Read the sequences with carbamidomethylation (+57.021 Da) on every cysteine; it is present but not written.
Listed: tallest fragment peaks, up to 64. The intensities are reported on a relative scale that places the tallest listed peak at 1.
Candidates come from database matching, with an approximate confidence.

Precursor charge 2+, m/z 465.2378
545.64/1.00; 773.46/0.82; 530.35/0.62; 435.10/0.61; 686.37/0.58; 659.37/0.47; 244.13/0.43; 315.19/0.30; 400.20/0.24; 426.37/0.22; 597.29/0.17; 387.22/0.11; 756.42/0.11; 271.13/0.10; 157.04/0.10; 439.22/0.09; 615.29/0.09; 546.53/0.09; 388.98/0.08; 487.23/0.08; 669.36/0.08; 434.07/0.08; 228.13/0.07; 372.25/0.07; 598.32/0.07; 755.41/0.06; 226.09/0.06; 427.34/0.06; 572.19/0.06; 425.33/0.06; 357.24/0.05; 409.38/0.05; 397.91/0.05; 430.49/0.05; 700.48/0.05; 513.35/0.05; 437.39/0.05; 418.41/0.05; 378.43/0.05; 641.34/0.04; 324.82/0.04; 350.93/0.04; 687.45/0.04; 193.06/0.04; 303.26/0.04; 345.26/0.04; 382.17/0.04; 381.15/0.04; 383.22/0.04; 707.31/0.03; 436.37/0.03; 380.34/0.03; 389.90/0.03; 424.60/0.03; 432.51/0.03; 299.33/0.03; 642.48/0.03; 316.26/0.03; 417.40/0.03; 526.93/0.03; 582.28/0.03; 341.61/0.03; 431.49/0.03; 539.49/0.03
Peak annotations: 244.13 is y2 +PK, 372.25 is y3 +Q, 615.29 is y5 +EN, 228.13 is b2 +LN, 315.19 is b3 +S, 686.37 is b6 +ENQ, 597.29 is y5-H2O, 669.36 is b6-NH3, 755.41 is a7, 687.45 is b6 iso1
Best hit: LNSENQPK (confidence 85%)
Formula: C38H64N12O15 | Theoretical neutral mass: 928.4614 Da | Precursor mass error: -0.4 ppm | Share of listed intensity explained: 23% | Bond coverage: 4 of 7 | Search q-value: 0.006 | Protein match: Transcription initiation factor TFIID subunit 3 (TAF3, Q5VWG9) | Protein positions: 371-378 | Neutral mass: 928.461 Da | Order taken from the database: L1-N2, E4-N5, P7-K8

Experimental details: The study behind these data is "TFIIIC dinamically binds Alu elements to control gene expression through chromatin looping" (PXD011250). The specimen is from Homo sapiens. Digestion protease: trypsin. The peptide ions were fragmented by CID; the mass spectrometer was LTQ Orbitrap Velos. MS2 resolution: low (0.5 m/z tolerance).